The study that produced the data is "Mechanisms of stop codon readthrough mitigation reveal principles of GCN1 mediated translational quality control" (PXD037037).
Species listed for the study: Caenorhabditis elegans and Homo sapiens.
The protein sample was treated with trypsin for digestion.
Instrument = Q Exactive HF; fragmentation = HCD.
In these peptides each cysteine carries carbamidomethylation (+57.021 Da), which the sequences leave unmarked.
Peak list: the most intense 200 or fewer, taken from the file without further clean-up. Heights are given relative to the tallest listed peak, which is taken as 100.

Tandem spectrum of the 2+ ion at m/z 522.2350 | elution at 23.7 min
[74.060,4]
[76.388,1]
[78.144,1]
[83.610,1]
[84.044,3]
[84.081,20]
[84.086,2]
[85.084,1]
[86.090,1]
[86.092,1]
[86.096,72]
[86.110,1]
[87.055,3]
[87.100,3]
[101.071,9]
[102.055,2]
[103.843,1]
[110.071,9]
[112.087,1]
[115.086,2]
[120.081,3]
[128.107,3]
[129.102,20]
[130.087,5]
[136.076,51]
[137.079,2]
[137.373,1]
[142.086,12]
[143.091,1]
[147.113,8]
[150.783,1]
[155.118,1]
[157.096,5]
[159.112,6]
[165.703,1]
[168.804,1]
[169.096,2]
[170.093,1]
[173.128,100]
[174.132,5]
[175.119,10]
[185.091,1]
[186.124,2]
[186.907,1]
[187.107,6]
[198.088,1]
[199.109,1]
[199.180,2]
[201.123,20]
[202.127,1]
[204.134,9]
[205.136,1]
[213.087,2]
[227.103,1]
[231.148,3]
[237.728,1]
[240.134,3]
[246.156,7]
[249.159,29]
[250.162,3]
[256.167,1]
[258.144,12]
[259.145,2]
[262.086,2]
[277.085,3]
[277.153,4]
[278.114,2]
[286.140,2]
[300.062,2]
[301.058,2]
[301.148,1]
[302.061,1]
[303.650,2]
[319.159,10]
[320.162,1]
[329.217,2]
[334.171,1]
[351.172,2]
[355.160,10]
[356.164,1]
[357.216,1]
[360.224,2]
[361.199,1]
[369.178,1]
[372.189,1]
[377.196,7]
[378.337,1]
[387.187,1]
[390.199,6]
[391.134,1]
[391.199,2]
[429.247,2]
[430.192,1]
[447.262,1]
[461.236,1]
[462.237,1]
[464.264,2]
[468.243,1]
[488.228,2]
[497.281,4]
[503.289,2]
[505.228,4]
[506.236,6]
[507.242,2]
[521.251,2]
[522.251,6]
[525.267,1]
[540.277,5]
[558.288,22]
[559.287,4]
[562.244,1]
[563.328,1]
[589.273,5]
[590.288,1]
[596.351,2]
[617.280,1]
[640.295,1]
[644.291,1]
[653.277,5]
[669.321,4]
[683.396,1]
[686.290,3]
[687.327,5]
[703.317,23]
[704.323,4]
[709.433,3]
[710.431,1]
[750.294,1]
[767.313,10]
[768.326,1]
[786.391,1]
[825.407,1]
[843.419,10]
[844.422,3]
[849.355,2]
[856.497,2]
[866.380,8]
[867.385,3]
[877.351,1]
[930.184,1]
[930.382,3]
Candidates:
1. IYNM(+15.99)EMAR: 99%
Modifications: oxidation on M4
Precursor mass error: -2.0 ppm
Backbone bonds with an ion: 7 of 7
Neutral mass: 1042.455 Da
Ions assigned: 84.044 is E-H2O immonium, 86.096 is L/I immonium, 87.055 is N immonium, 87.100 is L/I immonium M+1, 102.055 is E immonium, 112.087 is R-NH3 immonium, 136.076 is Y immonium, 137.079 is Y immonium M+1, 175.119 is y1, 246.156 is y2, 249.159 is a2, 250.162 is a2 M+1, 277.153 is b2, 377.196 is y3, 488.228 is y4-H2O, 506.236 is y4, 507.242 is y4 M+1, 589.273 is y5-CH4SO, 653.277 is y5, 703.317 is y6-CH4SO, 704.323 is y6-CH4SO M+1, 750.294 is y6-NH3, 767.313 is y6, 866.380 is y7-CH4SO, 867.385 is y7-CH4SO M+1, 930.382 is y7